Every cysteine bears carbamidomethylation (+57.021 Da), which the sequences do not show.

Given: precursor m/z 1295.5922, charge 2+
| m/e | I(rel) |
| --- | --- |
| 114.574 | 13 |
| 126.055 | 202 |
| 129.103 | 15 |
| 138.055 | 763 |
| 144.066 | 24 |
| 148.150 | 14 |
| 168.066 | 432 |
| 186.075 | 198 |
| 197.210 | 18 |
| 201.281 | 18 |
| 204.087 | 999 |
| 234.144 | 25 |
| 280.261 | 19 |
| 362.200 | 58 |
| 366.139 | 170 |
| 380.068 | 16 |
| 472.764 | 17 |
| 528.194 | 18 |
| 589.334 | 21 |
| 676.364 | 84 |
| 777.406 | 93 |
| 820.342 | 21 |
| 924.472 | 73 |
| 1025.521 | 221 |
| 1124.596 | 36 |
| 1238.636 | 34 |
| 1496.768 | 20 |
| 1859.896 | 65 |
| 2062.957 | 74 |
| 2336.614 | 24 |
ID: GQSYSVN[+730.2644]VTFTSNIQSK - 0.90
Elemental formula: C108H172N24O49
Explained intensity: 90%
Bonds covered: 9 of 16
Organism: Homo sapiens
Precursor neutral mass: 2589.170 Da
What each peak is:
m/z 129.10: y1-H2O
m/z 138.06: ox HexNAc fragment
m/z 144.07: ox HexNAc fragment
m/z 168.07: ox HexNAc-2H2O
m/z 186.08: ox HexNAc-H2O
m/z 204.09: ox HexNAc
m/z 234.14: y2
m/z 362.20: y3
m/z 366.14: ox HexHexNAc
m/z 528.19: ox Hex2HexNAc
m/z 589.33: y5
m/z 676.36: y6
m/z 777.41: y7
m/z 924.47: y8
m/z 1025.52: y9
m/z 1124.60: y10
m/z 1238.64: y11
m/z 1859.90: Y0
m/z 2062.96: Y1

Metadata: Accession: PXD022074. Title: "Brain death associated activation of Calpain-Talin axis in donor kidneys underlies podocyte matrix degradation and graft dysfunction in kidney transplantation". The specimen is from Homo sapiens. Sample details: run type: fraction series; material: kidney cortex biopsy, pooled; fraction: gel slice 21. Digestion of the proteins employed trypsin. For these measurements the instrument was Q Exactive HF.